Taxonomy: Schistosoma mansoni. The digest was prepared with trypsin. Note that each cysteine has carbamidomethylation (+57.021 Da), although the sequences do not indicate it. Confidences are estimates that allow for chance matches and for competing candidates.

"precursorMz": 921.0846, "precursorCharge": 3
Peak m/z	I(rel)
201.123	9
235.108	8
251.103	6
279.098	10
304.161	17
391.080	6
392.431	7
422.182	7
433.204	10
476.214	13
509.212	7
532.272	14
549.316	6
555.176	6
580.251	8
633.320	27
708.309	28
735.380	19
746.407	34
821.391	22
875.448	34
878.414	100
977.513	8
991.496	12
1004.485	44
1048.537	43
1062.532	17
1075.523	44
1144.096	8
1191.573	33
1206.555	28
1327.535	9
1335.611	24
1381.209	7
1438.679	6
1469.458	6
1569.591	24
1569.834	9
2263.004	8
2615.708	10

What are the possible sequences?
YDEM[Oxidation]VDAMKEVVEMAEELTVEER
How sure: strong, 95%

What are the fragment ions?
1004.485 is y8 | 1075.523 is y9 | 746.407 is y6 | 875.448 is y7 | 1206.555 is y10 | 633.320 is y5 | 1335.611 is y11 | 304.161 is y2 | 532.272 is y4 | 279.098 is b2 | 433.204 is y3 | 201.123 is internal TV | 555.176 is b4 | 251.103 is a2
Apparently also in the isolation window: HNALLADIEAYGSTIEALGIQASSCR (3+), giving 422.182 is y3 | 509.212 is y4 | 549.316 is b5 | 580.251 is y5 | 708.309 is y6 | 735.380 is b7 | 821.391 is y7 | 878.414 is y8 | 991.496 is y9 | 1048.537 is b10 | 1062.532 is y10 | 1191.573 is y11